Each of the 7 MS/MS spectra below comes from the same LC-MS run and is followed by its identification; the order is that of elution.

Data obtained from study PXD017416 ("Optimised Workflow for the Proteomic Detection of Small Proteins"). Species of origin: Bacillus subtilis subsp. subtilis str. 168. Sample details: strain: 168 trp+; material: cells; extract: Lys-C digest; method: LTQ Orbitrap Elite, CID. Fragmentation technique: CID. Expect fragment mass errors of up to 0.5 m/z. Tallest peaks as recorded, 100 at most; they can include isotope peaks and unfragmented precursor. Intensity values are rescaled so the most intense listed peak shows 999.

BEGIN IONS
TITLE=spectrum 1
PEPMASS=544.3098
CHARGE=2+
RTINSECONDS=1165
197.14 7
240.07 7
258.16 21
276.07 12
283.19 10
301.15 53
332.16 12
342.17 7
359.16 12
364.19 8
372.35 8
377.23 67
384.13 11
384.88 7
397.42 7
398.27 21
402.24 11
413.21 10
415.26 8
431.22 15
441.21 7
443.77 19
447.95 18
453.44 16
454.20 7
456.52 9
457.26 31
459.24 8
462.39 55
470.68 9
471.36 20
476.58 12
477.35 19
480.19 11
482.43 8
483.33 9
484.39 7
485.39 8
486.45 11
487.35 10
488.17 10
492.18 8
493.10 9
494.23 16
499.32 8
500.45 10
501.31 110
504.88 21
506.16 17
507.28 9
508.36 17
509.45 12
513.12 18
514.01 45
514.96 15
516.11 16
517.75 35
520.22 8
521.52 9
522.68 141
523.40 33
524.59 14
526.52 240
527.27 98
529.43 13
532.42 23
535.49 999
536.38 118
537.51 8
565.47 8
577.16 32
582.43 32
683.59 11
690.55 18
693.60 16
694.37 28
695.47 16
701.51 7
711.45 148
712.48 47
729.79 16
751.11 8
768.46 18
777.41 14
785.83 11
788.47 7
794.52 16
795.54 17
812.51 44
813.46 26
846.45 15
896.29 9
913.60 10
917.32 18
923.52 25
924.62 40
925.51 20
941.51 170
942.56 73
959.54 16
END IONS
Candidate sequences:
1. QLRIAETEK (high)
PTMs: none
Precursor mass error: +1.6 ppm
Annotation: y2-H2O at 258.16, y3 at 377.23, b3 at 398.27, precursor-H2O^2+ at 535.49, y5 at 577.16, b5 at 582.43, b6-NH3 at 694.37, b6-NH3 isotope at 695.47, b6 at 711.45, b6 isotope at 712.48, b7 at 812.51, b7 isotope at 813.46, b8-H2O at 923.52, b8-NH3 at 924.62, b8-NH3 isotope at 925.51, b8 at 941.51

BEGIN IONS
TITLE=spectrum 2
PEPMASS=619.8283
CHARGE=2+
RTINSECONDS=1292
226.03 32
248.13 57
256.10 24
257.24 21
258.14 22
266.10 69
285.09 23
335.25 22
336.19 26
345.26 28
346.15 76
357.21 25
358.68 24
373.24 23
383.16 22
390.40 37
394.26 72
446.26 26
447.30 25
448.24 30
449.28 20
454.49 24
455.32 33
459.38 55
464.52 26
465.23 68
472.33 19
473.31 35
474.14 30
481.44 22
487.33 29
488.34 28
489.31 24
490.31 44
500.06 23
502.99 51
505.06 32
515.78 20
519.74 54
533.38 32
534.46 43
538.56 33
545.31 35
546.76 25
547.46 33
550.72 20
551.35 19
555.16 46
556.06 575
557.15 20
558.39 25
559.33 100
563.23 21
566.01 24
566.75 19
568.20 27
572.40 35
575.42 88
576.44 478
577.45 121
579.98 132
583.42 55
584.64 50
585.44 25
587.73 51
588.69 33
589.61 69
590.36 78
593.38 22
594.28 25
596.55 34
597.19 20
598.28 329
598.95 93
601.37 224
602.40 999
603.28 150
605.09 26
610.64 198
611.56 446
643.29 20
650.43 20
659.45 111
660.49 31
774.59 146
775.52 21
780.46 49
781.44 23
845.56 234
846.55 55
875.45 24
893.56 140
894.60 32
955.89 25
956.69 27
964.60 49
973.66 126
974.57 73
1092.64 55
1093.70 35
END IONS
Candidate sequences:
1. GAHQADSLIAQK (high)
PTMs: none
Precursor mass error: +0.4 ppm
Annotation: b3-H2O at 248.13, b3 at 266.10, y3 at 346.15, b4 at 394.26, b5-NH3 at 448.24, y4 at 459.38, b5 at 465.23, y10^2+ at 556.06, b6-NH3 at 563.23, y5 at 572.40, precursor-H2O^2+ at 610.64, y6 at 659.45, y6 isotope at 660.49, y7 at 774.59, y7 isotope at 775.52, b8 at 780.46, b8 isotope at 781.44, y8 at 845.56, y8 isotope at 846.55, b9-H2O at 875.45, b9 at 893.56, b9 isotope at 894.60, b10 at 964.60, y9 at 973.66, y9 isotope at 974.57

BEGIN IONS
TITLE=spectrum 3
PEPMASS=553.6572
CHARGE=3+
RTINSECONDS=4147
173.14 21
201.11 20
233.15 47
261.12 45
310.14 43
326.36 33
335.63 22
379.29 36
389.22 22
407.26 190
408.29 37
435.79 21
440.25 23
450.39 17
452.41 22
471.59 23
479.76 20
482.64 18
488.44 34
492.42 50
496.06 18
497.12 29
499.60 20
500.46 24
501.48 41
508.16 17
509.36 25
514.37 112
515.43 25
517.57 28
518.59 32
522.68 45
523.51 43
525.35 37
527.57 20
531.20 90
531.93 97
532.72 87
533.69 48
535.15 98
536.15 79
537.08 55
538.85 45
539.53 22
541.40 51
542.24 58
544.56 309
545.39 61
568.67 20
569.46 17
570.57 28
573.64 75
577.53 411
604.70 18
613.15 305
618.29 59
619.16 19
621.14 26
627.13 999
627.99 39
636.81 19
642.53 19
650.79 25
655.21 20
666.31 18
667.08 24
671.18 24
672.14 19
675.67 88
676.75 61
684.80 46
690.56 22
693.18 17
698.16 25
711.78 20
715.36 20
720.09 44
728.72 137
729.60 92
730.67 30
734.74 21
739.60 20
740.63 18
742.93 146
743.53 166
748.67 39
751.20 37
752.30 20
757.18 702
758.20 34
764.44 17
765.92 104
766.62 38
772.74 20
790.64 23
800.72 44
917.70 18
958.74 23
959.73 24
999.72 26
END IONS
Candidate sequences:
1. REIDRSIIIGVPYK (high)
PTMs: none
Precursor mass error: -1.1 ppm
Annotation: y2 at 310.14, y3 at 407.26, y3 isotope at 408.29, b4 at 514.37, b4 isotope at 515.43, b10^2+ at 577.53, b11^2+ at 627.13, b12^2+ at 675.67, y13-H2O^2+ at 742.93, b13^2+ at 757.18

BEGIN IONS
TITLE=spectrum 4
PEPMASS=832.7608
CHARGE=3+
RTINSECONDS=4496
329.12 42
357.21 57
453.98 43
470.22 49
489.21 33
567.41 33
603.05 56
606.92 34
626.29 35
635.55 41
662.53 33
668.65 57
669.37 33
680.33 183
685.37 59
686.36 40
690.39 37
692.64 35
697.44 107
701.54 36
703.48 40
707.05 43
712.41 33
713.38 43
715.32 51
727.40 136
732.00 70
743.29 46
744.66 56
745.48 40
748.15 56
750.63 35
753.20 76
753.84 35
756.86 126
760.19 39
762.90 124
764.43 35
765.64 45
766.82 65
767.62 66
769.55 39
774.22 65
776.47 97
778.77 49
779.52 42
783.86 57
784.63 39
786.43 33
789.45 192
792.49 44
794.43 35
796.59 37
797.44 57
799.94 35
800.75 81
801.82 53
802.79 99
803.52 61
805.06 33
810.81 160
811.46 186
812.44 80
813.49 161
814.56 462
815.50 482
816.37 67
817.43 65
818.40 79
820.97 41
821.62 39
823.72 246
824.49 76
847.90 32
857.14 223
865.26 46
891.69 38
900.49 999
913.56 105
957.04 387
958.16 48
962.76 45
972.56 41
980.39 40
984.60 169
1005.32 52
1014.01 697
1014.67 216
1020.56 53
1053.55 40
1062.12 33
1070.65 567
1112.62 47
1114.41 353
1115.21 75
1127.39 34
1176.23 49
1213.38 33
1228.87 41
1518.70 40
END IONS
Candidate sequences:
1. AGDIINISSTAGQRGAAVTSAYSASK (high)
PTMs: none
Precursor mass error: -0.4 ppm
Annotation: b5 at 470.22, b6-NH3 at 567.41, b7-NH3 at 680.33, b7 at 697.44, y7 at 713.38, y15^2+ at 727.40, b16^2+ at 756.86, y16^2+ at 762.90, y17^2+ at 813.49, y8 at 814.56, y18^2+ at 857.14, y19^2+ at 900.49, y9 at 913.56, y20^2+ at 957.04, b10 at 972.56, y10 at 984.60, y21^2+ at 1014.01, y22^2+ at 1070.65, y12 at 1112.62, y25^2+ at 1213.38

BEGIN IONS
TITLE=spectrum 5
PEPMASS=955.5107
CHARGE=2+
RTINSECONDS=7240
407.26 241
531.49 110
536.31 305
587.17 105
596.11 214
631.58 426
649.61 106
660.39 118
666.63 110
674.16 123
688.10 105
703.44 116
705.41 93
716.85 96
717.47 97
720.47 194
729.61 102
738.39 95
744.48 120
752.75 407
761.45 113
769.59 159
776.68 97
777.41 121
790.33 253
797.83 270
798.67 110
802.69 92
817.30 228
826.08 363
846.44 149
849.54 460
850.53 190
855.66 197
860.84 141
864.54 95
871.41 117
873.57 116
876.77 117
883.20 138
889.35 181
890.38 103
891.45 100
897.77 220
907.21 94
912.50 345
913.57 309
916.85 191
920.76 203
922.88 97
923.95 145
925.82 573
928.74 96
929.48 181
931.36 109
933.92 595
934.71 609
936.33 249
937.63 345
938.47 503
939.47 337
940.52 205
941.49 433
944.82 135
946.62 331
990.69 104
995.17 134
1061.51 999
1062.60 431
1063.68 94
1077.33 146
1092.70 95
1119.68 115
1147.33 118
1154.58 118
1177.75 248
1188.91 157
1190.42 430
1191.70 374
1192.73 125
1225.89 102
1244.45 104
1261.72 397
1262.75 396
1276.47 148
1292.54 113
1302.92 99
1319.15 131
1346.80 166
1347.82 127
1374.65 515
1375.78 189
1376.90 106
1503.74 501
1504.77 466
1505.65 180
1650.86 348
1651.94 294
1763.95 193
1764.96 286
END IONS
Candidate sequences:
1. APFPRITYDEAIEFLK (high)
PTMs: none
Precursor mass error: +4.3 ppm
Annotation: y3 at 407.26, y4 at 536.31, b11^2+ at 631.58, y5 at 649.61, y6-NH3 at 703.44, y6 at 720.47, b14^2+ at 826.08, y7 at 849.54, y7 isotope at 850.53, y14^2+ at 871.41, b8-NH3 at 929.48, precursor-H2O^2+ at 946.62, b9 at 1061.51, b9 isotope at 1062.60, b10 at 1190.42, b11 at 1261.72, b11 isotope at 1262.75, b12 at 1374.65, b12 isotope at 1375.78, b13 at 1503.74, b13 isotope at 1504.77, b14 at 1650.86, b14 isotope at 1651.94, b15 at 1763.95

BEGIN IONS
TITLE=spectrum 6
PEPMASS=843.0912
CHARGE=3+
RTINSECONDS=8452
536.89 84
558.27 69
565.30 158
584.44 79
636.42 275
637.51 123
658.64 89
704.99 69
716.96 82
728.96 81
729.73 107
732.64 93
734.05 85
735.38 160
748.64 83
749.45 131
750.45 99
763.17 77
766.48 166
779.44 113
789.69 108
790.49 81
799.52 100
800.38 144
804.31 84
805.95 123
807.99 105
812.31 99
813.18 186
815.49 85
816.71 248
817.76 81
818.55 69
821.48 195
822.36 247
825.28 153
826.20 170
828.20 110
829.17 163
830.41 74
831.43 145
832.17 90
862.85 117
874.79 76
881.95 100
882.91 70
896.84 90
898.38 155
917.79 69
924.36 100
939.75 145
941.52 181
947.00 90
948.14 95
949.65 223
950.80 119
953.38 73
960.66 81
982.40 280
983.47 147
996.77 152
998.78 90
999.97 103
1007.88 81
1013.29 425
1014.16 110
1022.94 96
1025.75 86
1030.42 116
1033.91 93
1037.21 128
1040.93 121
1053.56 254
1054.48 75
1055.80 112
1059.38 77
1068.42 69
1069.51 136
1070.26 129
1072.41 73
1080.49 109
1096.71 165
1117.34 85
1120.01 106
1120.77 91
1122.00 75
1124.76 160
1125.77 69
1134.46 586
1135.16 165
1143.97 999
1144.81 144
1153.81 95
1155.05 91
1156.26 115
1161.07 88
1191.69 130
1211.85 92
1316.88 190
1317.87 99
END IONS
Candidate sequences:
1. LQPEGPLTLFGYSAGC[+57.0215]SLAFEAAK (high)
PTMs: carbamidomethylation on C16
Precursor mass error: +2.1 ppm
Annotation: y5 at 565.30, y6 at 636.42, y6 isotope at 637.51, b7 at 735.38, y7 at 749.45, b15^2+ at 766.48, b9 at 949.65, b9 isotope at 950.80, y9 at 996.77, y10 at 1053.56, y10 isotope at 1054.48, b20^2+ at 1055.80, b10 at 1096.71, y11 at 1124.76, y22^2+ at 1143.97, b11 at 1153.81, b12 at 1316.88, b12 isotope at 1317.87

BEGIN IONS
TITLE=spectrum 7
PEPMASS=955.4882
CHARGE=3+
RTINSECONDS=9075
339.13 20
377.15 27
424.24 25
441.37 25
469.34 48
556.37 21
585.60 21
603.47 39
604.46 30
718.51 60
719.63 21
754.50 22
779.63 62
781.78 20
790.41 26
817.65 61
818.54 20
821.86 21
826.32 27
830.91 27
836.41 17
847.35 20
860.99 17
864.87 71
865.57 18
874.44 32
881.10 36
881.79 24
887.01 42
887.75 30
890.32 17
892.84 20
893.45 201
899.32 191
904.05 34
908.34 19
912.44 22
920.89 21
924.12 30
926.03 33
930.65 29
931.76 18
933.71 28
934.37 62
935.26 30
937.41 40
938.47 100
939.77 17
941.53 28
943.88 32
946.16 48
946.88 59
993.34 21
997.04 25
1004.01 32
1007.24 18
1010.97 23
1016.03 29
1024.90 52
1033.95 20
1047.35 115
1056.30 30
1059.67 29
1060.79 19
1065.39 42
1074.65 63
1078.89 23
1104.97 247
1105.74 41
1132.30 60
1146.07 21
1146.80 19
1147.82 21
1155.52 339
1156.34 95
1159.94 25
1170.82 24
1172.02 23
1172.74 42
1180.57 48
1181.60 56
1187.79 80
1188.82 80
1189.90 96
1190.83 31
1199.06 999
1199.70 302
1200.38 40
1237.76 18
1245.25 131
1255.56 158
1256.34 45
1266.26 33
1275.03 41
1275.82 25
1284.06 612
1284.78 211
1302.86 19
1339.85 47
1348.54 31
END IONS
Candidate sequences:
1. GLQGLSTDSDYGLRDVQELVDLLTEK (high)
PTMs: none
Precursor mass error: -0.8 ppm
Annotation: b5 at 469.34, b6 at 556.37, y5 at 603.47, y6 at 718.51, y6 isotope at 719.63, b8-H2O at 754.50, y13^2+ at 779.63, y7 at 817.65, y7 isotope at 818.54, y8 at 930.65, y8 isotope at 931.76, y16^2+ at 946.16, y18^2+ at 1047.35, y9 at 1059.67, y9 isotope at 1060.79, y19^2+ at 1104.97, y20^2+ at 1155.52, y10 at 1187.79, y21-H2O^2+ at 1189.90, y21^2+ at 1199.06, y22^2+ at 1255.56, y23^2+ at 1284.06